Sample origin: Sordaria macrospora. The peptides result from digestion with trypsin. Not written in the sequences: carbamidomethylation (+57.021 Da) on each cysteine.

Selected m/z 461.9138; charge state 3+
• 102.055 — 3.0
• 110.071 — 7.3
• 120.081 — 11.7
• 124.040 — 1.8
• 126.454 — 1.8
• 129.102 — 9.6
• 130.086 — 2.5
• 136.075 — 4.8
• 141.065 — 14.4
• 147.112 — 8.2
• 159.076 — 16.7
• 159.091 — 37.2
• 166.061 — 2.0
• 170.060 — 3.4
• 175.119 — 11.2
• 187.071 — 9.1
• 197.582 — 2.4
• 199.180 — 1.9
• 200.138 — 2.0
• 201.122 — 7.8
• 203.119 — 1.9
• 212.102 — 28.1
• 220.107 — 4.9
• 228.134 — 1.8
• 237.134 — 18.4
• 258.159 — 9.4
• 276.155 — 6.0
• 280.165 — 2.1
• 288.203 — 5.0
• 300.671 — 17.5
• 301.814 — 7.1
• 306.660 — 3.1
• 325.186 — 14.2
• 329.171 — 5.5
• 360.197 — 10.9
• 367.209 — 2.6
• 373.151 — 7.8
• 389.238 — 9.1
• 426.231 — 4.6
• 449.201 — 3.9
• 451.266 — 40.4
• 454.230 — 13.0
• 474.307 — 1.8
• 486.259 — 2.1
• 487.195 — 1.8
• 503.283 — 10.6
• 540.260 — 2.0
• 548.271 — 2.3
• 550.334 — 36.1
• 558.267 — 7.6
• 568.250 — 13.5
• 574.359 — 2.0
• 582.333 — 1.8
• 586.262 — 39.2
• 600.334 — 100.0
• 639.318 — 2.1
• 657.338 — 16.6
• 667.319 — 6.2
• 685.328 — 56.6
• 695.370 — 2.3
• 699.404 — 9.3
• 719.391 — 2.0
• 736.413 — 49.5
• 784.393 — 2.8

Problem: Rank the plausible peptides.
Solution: VHN[+0.9840]SFVVPNIEK
Probability: 95%
Alternative assignments: -

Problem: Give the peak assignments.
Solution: {"y5": 600.33, "b6": 685.33, "b5": 586.26, "int PN": 212.10, "b2": 237.13, "y5²⁺": 300.67, "a6": 657.34, "int PNI": 325.19, "b5-H2O": 568.25, "int PNIE": 454.23, "immonium F": 120.08, "y4": 503.28, "y1-H2O": 129.10, "y6": 699.40, "y3": 389.24, "y1": 147.11, "a5": 558.27, "immonium H": 110.07, "b6-H2O": 667.32, "y2": 276.16, "int N[+0.9840]SFV": 449.20, "immonium E": 102.06, "b7": 784.39, "y1-NH3": 130.09, "y4-NH3": 486.26, "int NI-CO": 200.14, "int HN[+0.9840]SF": 487.20, "int NI": 228.13}